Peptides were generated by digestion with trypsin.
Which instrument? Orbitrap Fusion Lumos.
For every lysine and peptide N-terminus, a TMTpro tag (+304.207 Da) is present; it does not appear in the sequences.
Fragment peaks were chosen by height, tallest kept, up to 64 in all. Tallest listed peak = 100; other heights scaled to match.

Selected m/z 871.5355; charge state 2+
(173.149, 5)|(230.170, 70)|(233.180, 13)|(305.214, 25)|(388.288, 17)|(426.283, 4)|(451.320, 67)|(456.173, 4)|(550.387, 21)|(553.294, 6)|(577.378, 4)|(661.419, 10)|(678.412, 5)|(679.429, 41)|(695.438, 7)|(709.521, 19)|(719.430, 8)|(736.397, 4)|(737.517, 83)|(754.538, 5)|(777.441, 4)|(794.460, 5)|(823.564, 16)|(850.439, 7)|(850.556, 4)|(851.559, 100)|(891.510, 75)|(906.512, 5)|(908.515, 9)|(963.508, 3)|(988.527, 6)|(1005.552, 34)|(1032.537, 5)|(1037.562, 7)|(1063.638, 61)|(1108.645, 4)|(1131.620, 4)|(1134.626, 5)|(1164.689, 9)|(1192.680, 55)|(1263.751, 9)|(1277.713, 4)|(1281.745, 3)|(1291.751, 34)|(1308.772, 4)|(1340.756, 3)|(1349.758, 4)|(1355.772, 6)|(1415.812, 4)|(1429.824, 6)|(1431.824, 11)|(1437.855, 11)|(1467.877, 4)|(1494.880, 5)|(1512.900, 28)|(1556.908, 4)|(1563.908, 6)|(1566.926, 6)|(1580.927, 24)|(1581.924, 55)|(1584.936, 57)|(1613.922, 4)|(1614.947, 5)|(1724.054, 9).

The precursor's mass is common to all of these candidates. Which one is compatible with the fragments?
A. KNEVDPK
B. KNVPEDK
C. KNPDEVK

Answer: C
b and y ions matched: 6 for A, 6 for B and 11 for C.

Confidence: near certain, 99%
Peak annotations:
305.214 → tag ion
451.320 → y1
456.173 → int(NPDE)
550.387 → y2
661.419 → y3-18
679.429 → y3
709.521 → a1
737.517 → b1
794.460 → y4
823.564 → a2
851.559 → b2
891.510 → y5
988.527 → y6-17
1005.552 → y6
1063.638 → b4
1164.689 → a5
1192.680 → b5
1263.751 → a6
1291.751 → b6